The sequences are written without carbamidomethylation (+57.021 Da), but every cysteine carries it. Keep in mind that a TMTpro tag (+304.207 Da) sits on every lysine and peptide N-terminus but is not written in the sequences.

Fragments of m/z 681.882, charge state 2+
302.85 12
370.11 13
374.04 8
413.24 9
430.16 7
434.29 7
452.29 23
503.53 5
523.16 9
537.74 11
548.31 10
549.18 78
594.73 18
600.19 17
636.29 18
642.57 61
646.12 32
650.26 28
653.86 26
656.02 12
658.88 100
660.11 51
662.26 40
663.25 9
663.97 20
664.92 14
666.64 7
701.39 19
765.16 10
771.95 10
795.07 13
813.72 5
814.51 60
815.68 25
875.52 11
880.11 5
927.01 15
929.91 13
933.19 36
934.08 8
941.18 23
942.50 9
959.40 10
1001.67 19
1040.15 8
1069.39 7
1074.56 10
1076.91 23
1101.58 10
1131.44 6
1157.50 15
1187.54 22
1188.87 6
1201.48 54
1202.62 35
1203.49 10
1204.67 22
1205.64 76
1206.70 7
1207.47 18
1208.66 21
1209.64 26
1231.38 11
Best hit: T[+27.9949]DLTAVPASR
ID confidence: highly likely
Other possibilities: none
Modifications: formylation on T1 | Elemental formula: C52[13C]7H100N14[15N]2O20 | Monoisotopic mass: 1361.7475 Da | Backbone bonds with an ion: 6 of 9 | Source protein: Isovaleryl-CoA dehydrogenase, mitochondrial (Ivd, Q9JHI5) | Position in protein: 212-221 | Species: Mus musculus | Order taken from the database: A5-V6, P7-A8, S9-R10
Peak annotations:
302.85 12 ?
370.11 13 ?
374.04 8 ?
413.24 9 ?
430.16 7 y4
434.29 7 b1
452.29 23 ?
503.53 5 ?
523.16 9 ?
537.74 11 ?
548.31 10 ?
549.18 78 b2
594.73 18 ?
600.19 17 y6
636.29 18 ?
642.57 61 ?
646.12 32 ?
650.26 28 ?
653.86 26 ?
656.02 12 ?
658.88 100 ?
660.11 51 ?
662.26 40 b3
663.25 9 b3 isotope
663.97 20 ?
664.92 14 ?
666.64 7 ?
701.39 19 y7
765.16 10 ?
771.95 10 ?
795.07 13 ?
813.72 5 ?
814.51 60 y8
815.68 25 y8 isotope
875.52 11 ?
880.11 5 ?
927.01 15 ?
929.91 13 ?
933.19 36 b6
934.08 8 b6 isotope
941.18 23 ?
942.50 9 ?
959.40 10 ?
1001.67 19 ?
1040.15 8 ?
1069.39 7 ?
1074.56 10 ?
1076.91 23 ?
1101.58 10 b8
1131.44 6 ?
1157.50 15 ?
1187.54 22 ?
1188.87 6 ?
1201.48 54 ?
1202.62 35 ?
1203.49 10 ?
1204.67 22 ?
1205.64 76 ?
1206.70 7 ?
1207.47 18 ?
1208.66 21 ?
1209.64 26 ?
1231.38 11 ?

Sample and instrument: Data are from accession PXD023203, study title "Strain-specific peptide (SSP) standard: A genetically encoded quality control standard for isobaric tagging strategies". Species of origin: Mus musculus. Recorded for this sample: material: liver; mixed channels: liver from 8 mouse strains (129S1/SvImJ, A/J, C57BL/6J, CAST/EiJ, NOD/ShiLtJ, NZO/HlLtJ, PWK/PhJ, WSB/EiJ). Proteolysis was carried out with trypsin. Peptides were fragmented with CID and the spectra were recorded on Orbitrap Eclipse. Fragment m/z values are accurate only to about 0.5.